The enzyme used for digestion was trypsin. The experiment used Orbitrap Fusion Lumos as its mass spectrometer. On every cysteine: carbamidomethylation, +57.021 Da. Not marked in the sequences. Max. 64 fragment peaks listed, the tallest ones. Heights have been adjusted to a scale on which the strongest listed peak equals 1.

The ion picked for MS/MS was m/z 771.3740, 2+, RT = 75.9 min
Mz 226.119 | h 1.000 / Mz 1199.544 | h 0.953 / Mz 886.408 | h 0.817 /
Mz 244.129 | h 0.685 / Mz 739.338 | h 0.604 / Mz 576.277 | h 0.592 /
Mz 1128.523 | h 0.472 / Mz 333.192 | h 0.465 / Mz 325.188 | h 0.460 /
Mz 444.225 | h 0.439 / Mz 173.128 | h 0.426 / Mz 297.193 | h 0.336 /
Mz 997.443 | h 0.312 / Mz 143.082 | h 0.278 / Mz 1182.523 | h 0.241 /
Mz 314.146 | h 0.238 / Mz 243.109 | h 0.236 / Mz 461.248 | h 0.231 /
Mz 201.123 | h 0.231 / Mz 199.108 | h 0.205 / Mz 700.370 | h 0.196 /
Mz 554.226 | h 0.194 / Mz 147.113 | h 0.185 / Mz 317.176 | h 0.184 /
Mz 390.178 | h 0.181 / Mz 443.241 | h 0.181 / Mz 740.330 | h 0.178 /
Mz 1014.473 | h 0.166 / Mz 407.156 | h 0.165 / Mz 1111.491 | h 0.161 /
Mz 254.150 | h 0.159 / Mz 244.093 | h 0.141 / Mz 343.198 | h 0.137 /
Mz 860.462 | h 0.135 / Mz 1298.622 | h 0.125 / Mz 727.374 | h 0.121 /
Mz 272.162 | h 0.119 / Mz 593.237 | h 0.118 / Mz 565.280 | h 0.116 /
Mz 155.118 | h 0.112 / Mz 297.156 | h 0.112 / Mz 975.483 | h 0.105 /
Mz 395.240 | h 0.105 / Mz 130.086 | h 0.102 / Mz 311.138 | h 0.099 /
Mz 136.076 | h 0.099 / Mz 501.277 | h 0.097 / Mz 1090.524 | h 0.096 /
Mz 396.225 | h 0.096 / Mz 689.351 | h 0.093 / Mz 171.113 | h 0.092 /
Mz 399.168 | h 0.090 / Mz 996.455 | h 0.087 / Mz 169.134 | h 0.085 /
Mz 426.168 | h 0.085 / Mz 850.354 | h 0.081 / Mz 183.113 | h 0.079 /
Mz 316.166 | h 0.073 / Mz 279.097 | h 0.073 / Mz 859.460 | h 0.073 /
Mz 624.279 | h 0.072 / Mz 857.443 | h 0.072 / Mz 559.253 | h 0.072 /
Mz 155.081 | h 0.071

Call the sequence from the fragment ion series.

A neutral mass of 1540.733 Da follows from the precursor at m/z 771.3740 with charge 2+.

y-ion series, C-terminus onward, starting at 19.018 (water plus a proton):
y1 147.113: +128.095 = K
y2 333.192: +186.079 = W
y3 461.248: +128.056 = Q
y4 576.277: +115.029 = D
y5 739.338: +163.061 = Y
y6 886.408: +147.070 = F
y7 1014.473: +128.065 = Q
y8 1128.523: +114.050 = N
y9 1199.544: +71.021 = A
y10 1298.622: +99.078 = V
From the last y ion to the intact peptide (MH+): 243.12 = a gap consistent with D + K, or G + W, or R + S

b series, N-terminal end first, starting from the mass of a proton (1.007):
b2 143.082: +142.075 = tentatively A + A
b3 244.129: +101.047 = T
b4 343.198: +99.069 = V

That gives (142.075 Da)TVANQFYDQWK; these steps do not settle the rest.

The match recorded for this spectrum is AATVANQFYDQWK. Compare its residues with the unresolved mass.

142.075 = AA (calculated 142.074)
Peptide mass: 1540.731 Da (calculated).

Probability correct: 0.99
What each peak is:
147.113 → y_1+
333.192 → y_2+
461.248 → y_3+
576.277 → y_4+
739.338 → y_5+
886.408 → y_6+
1014.473 → y_7+
1128.523 → y_8+
1199.544 → y_9+
1298.622 → y_10+
143.082 → b_2+
244.129 → b_3+
343.198 → b_4+
130.086 → y_1-NH3+
316.166 → y_2-NH3+
443.241 → y_3-H2O+
444.225 → y_3-NH3+
559.253 → y_4-NH3+
996.455 → y_7-H2O+
997.443 → y_7-NH3+
1111.491 → y_8-NH3+
1182.523 → y_9-NH3+
226.119 → b_3-H2O+
325.188 → b_4-H2O+
396.225 → b_5-H2O+
171.113 → int. VA
173.128 → int. TV-CO
183.113 → int. TV-H2O
201.123 → int. TV
243.109 → int. NQ
244.093 → int. DQ
254.150 → int. ATV-H2O
272.162 → int. ATV
279.097 → int. YD
311.138 → int. FY
314.146 → int. ANQ
390.178 → int. NQF
407.156 → int. YDQ
426.168 → int. FYD
554.226 → int. QFYD
593.237 → int. YDQW
136.076 → imm(Y)